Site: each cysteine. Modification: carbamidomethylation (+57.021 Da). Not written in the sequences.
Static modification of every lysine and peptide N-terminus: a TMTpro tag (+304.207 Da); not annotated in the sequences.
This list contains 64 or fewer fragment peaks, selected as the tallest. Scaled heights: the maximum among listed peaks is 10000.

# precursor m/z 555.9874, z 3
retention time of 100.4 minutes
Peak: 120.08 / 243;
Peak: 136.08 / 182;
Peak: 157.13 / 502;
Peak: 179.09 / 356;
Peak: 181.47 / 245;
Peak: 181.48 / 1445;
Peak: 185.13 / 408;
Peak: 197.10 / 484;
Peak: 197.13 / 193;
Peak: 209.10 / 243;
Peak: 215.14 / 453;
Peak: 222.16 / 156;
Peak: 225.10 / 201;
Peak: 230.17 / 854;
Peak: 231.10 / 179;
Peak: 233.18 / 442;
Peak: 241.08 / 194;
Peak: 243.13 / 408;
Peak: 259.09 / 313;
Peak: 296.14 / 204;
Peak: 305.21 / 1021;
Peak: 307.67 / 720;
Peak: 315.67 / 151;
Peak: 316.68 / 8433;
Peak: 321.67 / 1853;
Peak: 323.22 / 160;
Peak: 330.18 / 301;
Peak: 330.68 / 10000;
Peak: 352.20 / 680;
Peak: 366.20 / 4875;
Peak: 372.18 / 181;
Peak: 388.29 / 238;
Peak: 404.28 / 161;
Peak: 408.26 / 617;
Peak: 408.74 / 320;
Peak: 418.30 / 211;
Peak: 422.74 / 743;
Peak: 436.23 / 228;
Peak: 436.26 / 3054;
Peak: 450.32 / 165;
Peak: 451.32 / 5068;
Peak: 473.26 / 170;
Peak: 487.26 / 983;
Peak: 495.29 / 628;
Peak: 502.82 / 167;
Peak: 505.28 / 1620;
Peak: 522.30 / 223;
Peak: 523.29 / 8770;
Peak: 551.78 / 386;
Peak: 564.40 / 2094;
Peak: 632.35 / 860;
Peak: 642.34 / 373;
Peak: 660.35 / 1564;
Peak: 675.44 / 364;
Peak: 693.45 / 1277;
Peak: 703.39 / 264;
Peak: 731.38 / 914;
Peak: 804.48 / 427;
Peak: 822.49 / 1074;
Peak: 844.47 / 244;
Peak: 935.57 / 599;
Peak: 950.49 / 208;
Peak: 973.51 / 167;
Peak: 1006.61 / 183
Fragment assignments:
ion	m/z
y1 +K	451.32
y2 +I	564.40
y3 +E	693.45
y4 +E	822.49
y5 +L	935.57
y6 +A	1006.61
b1 +M	436.26
b2 +S	523.29
b3 +H	660.35
b3++	330.68
b4 +A	731.38
b4++	366.20
b5 +L	844.47
b5++	422.74
b6 +E	973.51
b6++	487.26
b7++ +E	551.78
y3-H2O	675.44
y4-H2O	804.48
b2-H2O	505.28
b3-H2O	642.34
b3-H2O++	321.67
a1	408.26
a2	495.29
a3	632.35
a4	703.39
int. AL-CO	157.13
int. AL	185.13
int. SH-CO	197.10
int. HA	209.10
int. LE-CO	215.14
int. SH	225.10
int. EE-CO	231.10
int. EE-H2O	241.08
int. LE	243.13
int. EE	259.09
int. SHA	296.14
int. LEE	372.18
cleaved tag	305.21
Peptide call: MSHALEEIK
Match probability: 99%
Modifications: only the fixed ones
Monoisotopic mass: 1664.9417 Da
Precursor mass error: -0.8 ppm
Neutral mass: 1664.940 Da
Order not fixed by the main ion series: none

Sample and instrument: Organisms in this study: Homo sapiens and Mus musculus. The sample: run type: fraction series; material: hippocampus; tmt channels: wild type and Crbn knockout mice (4 each); fraction: 7. Proteins were cut into peptides with trypsin. Instrument = Orbitrap Eclipse; fragmentation = HCD.